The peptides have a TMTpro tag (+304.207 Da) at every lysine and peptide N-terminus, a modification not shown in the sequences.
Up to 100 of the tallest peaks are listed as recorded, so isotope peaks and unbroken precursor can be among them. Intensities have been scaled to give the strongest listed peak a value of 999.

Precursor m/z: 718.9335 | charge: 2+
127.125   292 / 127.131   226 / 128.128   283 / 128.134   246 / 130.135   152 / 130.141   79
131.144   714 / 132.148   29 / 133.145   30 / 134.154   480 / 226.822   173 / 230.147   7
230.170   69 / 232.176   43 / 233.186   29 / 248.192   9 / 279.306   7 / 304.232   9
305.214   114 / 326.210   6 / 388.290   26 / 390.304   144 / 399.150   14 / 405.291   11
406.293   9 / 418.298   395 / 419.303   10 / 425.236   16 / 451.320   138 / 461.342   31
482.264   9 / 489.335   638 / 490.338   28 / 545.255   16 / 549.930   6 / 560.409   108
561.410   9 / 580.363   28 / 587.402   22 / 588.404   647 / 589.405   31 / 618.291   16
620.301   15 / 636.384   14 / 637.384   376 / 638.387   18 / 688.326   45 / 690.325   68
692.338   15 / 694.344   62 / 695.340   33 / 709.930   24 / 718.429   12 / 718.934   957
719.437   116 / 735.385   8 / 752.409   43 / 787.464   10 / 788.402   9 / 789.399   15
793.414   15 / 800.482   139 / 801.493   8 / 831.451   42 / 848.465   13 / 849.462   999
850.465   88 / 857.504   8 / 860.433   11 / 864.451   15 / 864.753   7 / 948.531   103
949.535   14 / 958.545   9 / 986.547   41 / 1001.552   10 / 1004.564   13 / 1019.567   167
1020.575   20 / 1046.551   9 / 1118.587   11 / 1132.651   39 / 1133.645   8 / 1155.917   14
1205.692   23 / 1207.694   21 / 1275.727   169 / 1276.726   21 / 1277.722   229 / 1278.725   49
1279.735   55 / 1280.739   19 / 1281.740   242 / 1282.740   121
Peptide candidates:
#1 IAVPDGEK (confidence 0.99)
Modified residues: only the fixed ones
Chemical formula: C52[13C]14H111N11[15N]4O19
Monoisotopic mass: 1435.8532 Da
Precursor error: -0.5 ppm
Share of listed intensity explained: 81%
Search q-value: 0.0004
Fragment ions: 451.320 = y1; 580.363 = y2; 637.384 = y3; 752.409 = y4; 849.462 = y5; 425.236 = y5^2; 948.531 = y6; 1019.567 = y7; 418.298 = b1; 489.335 = b2; 588.404 = b3; 800.482 = b5; 857.504 = b6; 986.547 = b7; 735.385 = y4-NH3; 831.451 = y5-H2O; 1001.552 = y7-H2O; 390.304 = a1; 461.342 = a2; 560.409 = a3; 709.930 = precursor-H2O^2; 718.934 = precursor^2; 399.150 = int PDGE; 305.214 = whole tag; 127.125 = tag reporter; 127.131 = tag reporter; 128.128 = tag reporter; 128.134 = tag reporter; 130.135 = tag reporter; 130.141 = tag reporter; 131.144 = tag reporter; 132.148 = tag reporter; 133.145 = tag reporter; 134.154 = tag reporter; 419.303 = b1+i; 490.338 = b2+i; 561.410 = a3+i; 589.405 = b3+i; 638.387 = y3+i; 719.437 = precursor^2+i; 801.493 = b5+i; 850.465 = y5+i; 949.535 = y6+i; 1020.575 = y7+i

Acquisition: Digest: trypsin. MS/MS acquired on Orbitrap Fusion Lumos.